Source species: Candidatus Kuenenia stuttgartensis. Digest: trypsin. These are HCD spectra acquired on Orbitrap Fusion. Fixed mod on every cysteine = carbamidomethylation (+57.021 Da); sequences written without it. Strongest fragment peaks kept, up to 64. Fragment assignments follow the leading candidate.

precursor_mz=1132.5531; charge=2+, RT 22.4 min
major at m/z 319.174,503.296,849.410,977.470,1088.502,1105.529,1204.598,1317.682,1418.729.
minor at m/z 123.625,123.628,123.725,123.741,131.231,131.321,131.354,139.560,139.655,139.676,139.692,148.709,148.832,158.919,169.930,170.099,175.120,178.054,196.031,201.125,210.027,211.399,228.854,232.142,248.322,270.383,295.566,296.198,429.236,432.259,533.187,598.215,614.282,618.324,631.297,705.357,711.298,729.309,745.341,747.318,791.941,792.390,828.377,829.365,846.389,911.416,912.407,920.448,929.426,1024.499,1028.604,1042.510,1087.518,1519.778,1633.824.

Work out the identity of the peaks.
175.120 [y1], 201.125 [b2], 232.142 [y2], 296.198 [b3-H2O], 319.174 [y3], 429.236 [b4], 432.259 [y4], 503.296 [y5], 618.324 [y6], 631.297 [b6], 705.357 [y7], 745.341 [b7], 792.390 [y8], 828.377 [b8-H2O], 829.365 [b8-NH3], 846.389 [b8], 849.410 [y9], 920.448 [y10], 929.426 [b9-H2O], 977.470 [y11], 1042.510 [b10-H2O], 1087.518 [y12-H2O], 1088.502 [y12-NH3], 1105.529 [y12], 1204.598 [y13], 1317.682 [y14], 1418.729 [y15], 1519.778 [y16], 1633.824 [y17]

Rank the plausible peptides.
VTIDSDNTTIVQGAGSSDAISGR [99%]

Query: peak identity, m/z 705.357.
The signal at m/z 705.357 corresponds to y7, namely the last 7 residues (SDAISGR), charge 1+.

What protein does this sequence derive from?
Chaperonin GroEL (groEL_3, A0A2C9CFG1, Kuenenia stuttgartiensis), residues 322 to 344 (shared; other genes: 1).